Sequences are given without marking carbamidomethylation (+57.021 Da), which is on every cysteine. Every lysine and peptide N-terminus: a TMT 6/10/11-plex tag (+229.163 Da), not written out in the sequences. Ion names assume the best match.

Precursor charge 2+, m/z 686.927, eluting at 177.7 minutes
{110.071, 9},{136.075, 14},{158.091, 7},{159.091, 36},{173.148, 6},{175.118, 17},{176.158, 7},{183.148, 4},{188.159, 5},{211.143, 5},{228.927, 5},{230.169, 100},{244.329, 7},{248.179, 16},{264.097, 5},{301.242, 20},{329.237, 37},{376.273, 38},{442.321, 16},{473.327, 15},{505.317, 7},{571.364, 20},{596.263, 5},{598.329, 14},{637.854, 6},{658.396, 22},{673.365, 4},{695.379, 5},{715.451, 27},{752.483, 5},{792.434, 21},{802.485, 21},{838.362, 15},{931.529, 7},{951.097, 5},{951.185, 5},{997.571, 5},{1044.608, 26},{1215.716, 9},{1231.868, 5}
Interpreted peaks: 183.148 [internal PL-CO]; 211.143 [internal PL]; 230.169 [cleaved tag]; 301.242 [a1+]; 329.237 [b1+]; 376.273 [y1+]; 442.321 [b2+]; 505.317 [y2+]; 571.364 [b3+]; 658.396 [b4+]; 715.451 [y4+]; 802.485 [y5+]; 931.529 [y6+]; 997.571 [b7+]; 1044.608 [y7+]
Proposed sequence: VLESPLEK [secure]
Modified residues: only the fixed ones
Stretches of unproven order: P5-L6

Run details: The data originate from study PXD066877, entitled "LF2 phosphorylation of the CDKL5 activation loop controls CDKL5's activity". Species of origin: Chlamydomonas reinhardtii. The study asks how the kinase CDKL5 (LF5) is activated by LF2 and how its loss changes cilia in Chlamydomonas. Purified flagella from wild type and lf5 mutant cells, along with CDKL5 mutant and rescued strains, were compared by TMT-labelled proteomics and phosphoproteomics. Each run holds a TMT mix of several strains. Conditions of this sample: method: TMT 6-plex, Q Exactive Plus. Peptides were generated by digestion with trypsin. Dissociation method: HCD.